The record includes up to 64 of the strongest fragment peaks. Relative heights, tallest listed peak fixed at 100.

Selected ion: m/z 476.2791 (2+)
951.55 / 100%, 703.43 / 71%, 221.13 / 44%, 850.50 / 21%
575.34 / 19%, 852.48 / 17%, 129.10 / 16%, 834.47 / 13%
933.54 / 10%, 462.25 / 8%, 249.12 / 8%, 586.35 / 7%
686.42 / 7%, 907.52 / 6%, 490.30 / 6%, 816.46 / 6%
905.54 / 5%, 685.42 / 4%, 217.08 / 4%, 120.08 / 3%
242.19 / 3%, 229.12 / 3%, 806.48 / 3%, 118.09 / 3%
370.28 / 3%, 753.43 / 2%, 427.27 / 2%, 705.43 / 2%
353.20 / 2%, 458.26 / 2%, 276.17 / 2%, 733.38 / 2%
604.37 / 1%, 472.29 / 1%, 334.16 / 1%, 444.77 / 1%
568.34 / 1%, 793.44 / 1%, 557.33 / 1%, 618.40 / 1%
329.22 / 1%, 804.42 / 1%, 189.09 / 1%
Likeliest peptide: TFKLKSEV
Chance of being right: 0.99
Alternative assignments: none in contention
Modifications: none; Formula: C44H74N10O13; Mass error: -0.0 ppm; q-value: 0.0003; Protein's organism: Homo sapiens; Residues the ladder does not order: none
Annotation:
y1 +V 118.09
y3 +SE 334.16
y4 +K 462.25
y5 +L 575.34
y6 +K 703.43
y7 +F 850.50
b2 +TF 249.12
b4 +KL 490.30
b5 +K 618.40
b6 +S 705.43
b7 +E 834.47
y2-H2O 229.12
y5-H2O 557.33
y6-H2O 685.42
b4-H2O 472.29
b7-H2O 816.46
a2 221.13
a7 806.48
precursor 951.55
internal SE-CO 189.09
internal SE 217.08
internal KL 242.19
internal FK 276.17
internal LKS 329.22
internal KLK 370.28
internal LKSE 458.26
imm(F) 120.08

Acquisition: Origin (species): Homo sapiens. Sample conditions: strain: C8166; material: T cell line cells; treatment: HIV-1 IIIB infection; extract: HLA class I-bound peptides (W6/32 immunoprecipitation). The peptides were analyzed without enzymatic digestion. Data acquired on Orbitrap Fusion Lumos.